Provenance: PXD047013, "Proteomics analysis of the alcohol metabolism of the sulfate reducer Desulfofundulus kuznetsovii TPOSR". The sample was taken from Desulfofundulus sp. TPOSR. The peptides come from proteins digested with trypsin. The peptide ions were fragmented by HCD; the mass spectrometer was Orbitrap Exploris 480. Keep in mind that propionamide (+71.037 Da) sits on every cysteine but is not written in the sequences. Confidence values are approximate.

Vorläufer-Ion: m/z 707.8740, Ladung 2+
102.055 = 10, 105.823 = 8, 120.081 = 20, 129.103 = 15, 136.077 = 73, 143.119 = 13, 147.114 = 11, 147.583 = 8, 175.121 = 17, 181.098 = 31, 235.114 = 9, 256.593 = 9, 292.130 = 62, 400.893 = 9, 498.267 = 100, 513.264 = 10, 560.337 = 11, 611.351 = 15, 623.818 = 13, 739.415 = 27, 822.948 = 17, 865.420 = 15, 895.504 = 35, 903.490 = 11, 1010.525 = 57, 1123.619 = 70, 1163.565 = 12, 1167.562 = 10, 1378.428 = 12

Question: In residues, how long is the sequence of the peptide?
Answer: 12 residues long.

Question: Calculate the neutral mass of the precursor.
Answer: 1413.733 Da, where the mass equals 2 times (m/z − 1.00728).

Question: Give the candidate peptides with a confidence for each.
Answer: YQIDGVQIPPER (very strong)

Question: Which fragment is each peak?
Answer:
102.055	E immonium
136.077	Y immonium
175.121	y1
292.130	b2
498.267	y4
611.351	y5
739.415	y6
895.504	y8
1010.525	y9
1123.619	y10

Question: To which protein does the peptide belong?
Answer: tetrahydrofolate synthase (SAMN02745219_01502, A0A1M6FKJ0, Desulfofundulus thermosubterraneus), residues 83 to 94.

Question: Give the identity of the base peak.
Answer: That's y4 at m/z 498.267, in other words the last 4 residues (PPER), charge 1+.

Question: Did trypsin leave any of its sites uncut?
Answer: Missed sites: 0.

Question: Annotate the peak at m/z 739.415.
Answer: The peak at m/z 739.415 is the ion y6, which here means the last 6 residues (QIPPER), charge 1+.